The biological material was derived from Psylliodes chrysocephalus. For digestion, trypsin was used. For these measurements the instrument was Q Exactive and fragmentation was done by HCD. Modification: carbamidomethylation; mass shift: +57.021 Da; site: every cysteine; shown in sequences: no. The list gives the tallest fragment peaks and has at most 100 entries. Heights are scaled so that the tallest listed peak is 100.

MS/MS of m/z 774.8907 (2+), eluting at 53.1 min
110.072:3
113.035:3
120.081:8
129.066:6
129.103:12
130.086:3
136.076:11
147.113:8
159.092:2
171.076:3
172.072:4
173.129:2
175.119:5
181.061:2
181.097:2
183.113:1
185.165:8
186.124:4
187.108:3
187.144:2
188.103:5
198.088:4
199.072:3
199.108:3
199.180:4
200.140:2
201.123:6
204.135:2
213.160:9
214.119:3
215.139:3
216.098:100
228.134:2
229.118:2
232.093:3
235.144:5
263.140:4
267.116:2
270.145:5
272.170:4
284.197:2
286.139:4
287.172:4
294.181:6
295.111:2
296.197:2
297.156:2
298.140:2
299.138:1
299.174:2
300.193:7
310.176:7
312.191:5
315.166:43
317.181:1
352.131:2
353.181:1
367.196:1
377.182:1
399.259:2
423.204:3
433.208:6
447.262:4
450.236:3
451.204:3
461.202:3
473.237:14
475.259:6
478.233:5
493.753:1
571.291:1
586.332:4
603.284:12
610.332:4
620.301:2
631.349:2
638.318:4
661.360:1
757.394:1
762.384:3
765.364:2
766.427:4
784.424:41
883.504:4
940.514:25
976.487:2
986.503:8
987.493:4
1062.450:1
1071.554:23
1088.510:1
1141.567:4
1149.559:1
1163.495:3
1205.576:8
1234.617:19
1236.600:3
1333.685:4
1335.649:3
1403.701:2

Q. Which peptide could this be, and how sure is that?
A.
1) TNVYMGVPTIYYK [0.99]

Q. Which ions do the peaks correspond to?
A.
147.113,y1
310.176,y2
473.237,y3
784.424,y6
940.514,y8
1071.554,y9
1234.617,y10
1333.685,y11
216.098,b2
315.166,b3
478.233,b4
765.364,b7
129.103,y1-18
130.086,y1-17
198.088,b2-18
199.072,b2-17
297.156,b3-18
298.140,b3-17
461.202,b4-17
188.103,a2
287.172,a3
450.236,a4
181.097,internal PT-18
186.124,internal NV-28
187.144,internal TI-28
199.108,internal PT
214.119,internal NV
215.139,internal TI
235.144,internal VY-28
263.140,internal VY
267.116,internal YM-28
294.181,internal PTI-18
295.111,internal YM
312.191,internal PTI
352.131,internal YMG
377.182,internal NVY
451.204,internal VYMG
638.318,internal PTIYY
136.076,Y immonium